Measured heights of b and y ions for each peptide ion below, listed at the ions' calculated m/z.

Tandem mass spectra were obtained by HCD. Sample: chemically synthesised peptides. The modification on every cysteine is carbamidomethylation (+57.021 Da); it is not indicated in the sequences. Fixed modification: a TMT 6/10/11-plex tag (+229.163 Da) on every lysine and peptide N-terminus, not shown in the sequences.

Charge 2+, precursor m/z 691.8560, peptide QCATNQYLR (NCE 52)
175.119,"100" y1
288.203,"11" y2
358.229,"61" b1
451.266,"6" y3
518.259,"50" b2
579.325,"3" y4
589.297,"30" b3
690.344,"14" b4
693.368,"2" y5
794.416,"1" y6
804.387,"15" b5
865.453,"1" y7
932.446,"2" b6
1025.483,"1" y8

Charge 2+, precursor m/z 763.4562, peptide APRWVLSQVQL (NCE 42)
132.102,"13" y1
260.160,"10" y2
301.207,"38" b1
359.229,"2" y3
398.260,"1" b2
420.258,"13" b5++
476.800,"15" b6++
520.316,"37" b7++
554.361,"11" b3
584.345,"100" b8++
633.880,"16" b9++
697.909,"9" b10++
740.440,"4" b4
839.509,"11" b5
952.593,"6" b6
1039.625,"17" b7
1128.652,"1" y9
1167.684,"27" b8
1225.705,"8" y10
1266.752,"4" b9

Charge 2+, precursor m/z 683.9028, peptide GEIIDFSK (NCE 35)
287.192,"14" b1
376.276,"26" y1
416.234,"63" b2
463.308,"24" y2
529.318,"50" b3
610.376,"94" y3
642.402,"32" b4
725.403,"44" y4
757.429,"100" b5
838.487,"32" y5
904.498,"16" b6
951.571,"18" y6
991.530,"9" b7
1080.614,"5" y7

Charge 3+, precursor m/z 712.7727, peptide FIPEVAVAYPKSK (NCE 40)
376.276,"11" y1
377.239,"100" b1
410.786,"1" y3++
459.313,"39" y4++
463.308,"15" y2
490.323,"70" b2
540.845,"16" y5++
576.363,"10" y6++
587.375,"3" b3
625.897,"6" y7++
661.416,"7" y8++
710.950,"4" y9++
716.418,"45" b4
775.471,"2" y10++
815.486,"21" b5
820.566,"7" y3
823.998,"14" y11++
880.540,"2" y12++
881.021,"1" b12++
886.524,"33" b6
917.618,"67" y4
985.592,"10" b7
1056.629,"10" b8
1080.682,"19" y5
1151.719,"19" y6
1219.692,"3" b9
1250.787,"6" y7
1321.824,"6" y8
1420.893,"2" y9
1646.988,"2" y11

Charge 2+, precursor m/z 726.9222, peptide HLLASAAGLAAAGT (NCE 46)
120.066,"4" y1
177.087,"4" y2
367.229,"100" b1
447.274,"13" b7++
475.785,"10" b8++
480.313,"38" b2
593.397,"26" b3
664.434,"17" b4
751.466,"12" b5
822.503,"8" b6
893.541,"8" b7
950.562,"24" b8
1063.646,"1" b9

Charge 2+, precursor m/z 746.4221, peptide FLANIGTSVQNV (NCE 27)
118.086,"9" y1
232.129,"65" y2
360.188,"70" y3
377.239,"6" b1
459.256,"11" y4
490.323,"18" b2
546.288,"5" y5
561.360,"20" b3
675.403,"71" b4
704.357,"6" y7
788.487,"100" b5
845.508,"45" b6
946.556,"65" b7
1033.588,"67" b8
1115.605,"20" y11
1132.656,"95" b9
1260.715,"59" b10

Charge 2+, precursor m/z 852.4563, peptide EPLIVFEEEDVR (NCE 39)
175.119,"23" y1
274.187,"100" y2
359.213,"53" b1
389.214,"6" y3
456.266,"9" b2
518.257,"5" y4
569.350,"17" b3
647.299,"6" y5
682.434,"26" b4
776.342,"3" y6
781.502,"16" b5
923.411,"7" y7
928.570,"5" b6
1022.479,"10" y8
1057.613,"4" b7
1135.563,"7" y9
1248.647,"3" y10
1345.700,"31" y11
1430.725,"7" b10

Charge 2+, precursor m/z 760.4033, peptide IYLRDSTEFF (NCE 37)
166.086,"24" y1
313.155,"26" y2
343.254,"40" b1
445.768,"48" b5++
489.285,"7" b6++
506.318,"43" b2
539.808,"11" b7++
604.330,"100" b8++
619.402,"39" b3
677.864,"28" b9++
775.503,"3" b4
890.530,"4" b5
901.405,"10" y7
1014.489,"13" y8
1078.609,"4" b7
1177.552,"50" y9
1207.652,"20" b8

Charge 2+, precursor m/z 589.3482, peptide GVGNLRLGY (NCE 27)
182.081,"22" y1
239.103,"37" y2
287.192,"12" b1
352.187,"24" y3
386.260,"48" b2
413.758,"100" b6++
443.282,"12" b3
470.301,"12" b7++
498.811,"22" b8++
557.324,"45" b4
670.409,"22" b5
792.436,"49" y7
891.505,"21" y8

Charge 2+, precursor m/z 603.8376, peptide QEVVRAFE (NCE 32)
295.129,"33" y2
358.229,"100" b1
421.258,"67" b5++
456.777,"33" b6++
487.271,"50" b2
530.311,"83" b7++
586.340,"50" b3
685.408,"33" b4
720.404,"33" y6
849.446,"67" y7

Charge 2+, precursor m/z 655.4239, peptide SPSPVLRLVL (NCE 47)
132.102,"3" y1
231.170,"16" y2
317.202,"92" b1
405.284,"2" y7++
414.255,"2" b2
483.800,"31" b7++
500.355,"16" y4
501.287,"100" b3
540.342,"4" b8++
598.340,"5" b4
613.440,"10" y5
697.408,"85" b5
712.508,"4" y6
809.561,"22" y7
810.492,"17" b6
896.593,"13" y8
993.646,"40" y9

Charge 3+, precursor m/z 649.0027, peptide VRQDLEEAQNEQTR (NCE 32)
175.119,"15" y1
243.174,"6" b2++
276.167,"4" y2
307.203,"3" b3++
364.716,"100" b4++
388.188,"1" y6++
404.225,"13" y3
421.258,"7" b5++
485.340,"2" b2
485.780,"23" b6++
533.268,"7" y4
550.301,"30" b7++
585.819,"17" b8++
647.311,"17" y5
706.870,"11" b10++
728.425,"3" b4
771.391,"12" b11++
775.369,"12" y6
808.885,"1" y13++
835.421,"5" b12++
846.406,"17" y7
885.945,"5" b13++
970.552,"2" b6
975.449,"11" y8
1099.594,"2" b7
1104.492,"5" y9
1170.632,"1" b8
1217.576,"14" y10